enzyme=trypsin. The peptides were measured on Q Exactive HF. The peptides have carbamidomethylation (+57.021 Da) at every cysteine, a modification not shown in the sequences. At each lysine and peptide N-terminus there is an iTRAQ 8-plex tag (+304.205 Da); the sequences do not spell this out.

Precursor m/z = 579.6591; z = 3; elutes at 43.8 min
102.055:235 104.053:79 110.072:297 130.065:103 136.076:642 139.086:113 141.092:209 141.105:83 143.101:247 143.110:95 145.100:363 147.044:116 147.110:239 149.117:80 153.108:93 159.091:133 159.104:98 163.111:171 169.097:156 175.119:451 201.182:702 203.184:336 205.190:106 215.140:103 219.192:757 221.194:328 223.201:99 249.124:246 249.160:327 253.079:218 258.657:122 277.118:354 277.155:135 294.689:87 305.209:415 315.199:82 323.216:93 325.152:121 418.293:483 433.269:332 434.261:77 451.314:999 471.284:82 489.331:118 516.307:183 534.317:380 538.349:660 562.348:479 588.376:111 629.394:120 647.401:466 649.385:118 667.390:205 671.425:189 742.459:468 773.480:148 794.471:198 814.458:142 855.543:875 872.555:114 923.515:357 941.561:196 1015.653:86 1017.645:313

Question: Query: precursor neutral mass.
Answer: Result 1735.955 Da; calc: (m/z − 1.00728) × 3.

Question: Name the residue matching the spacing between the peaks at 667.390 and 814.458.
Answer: The step is 147.068; phenylalanine (F) has residue mass 147.068 and matches it.

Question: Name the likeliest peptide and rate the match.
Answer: QTLFEFESK, 99%

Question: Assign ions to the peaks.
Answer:
mz,ion
102.055,imm. E
433.269,b1
451.314,y1
516.307,b2-H2O
534.317,b2
538.349,y2
629.394,b3-H2O
647.401,b3
649.385,y3-H2O
667.390,y3
794.471,b4
814.458,y4
923.515,b5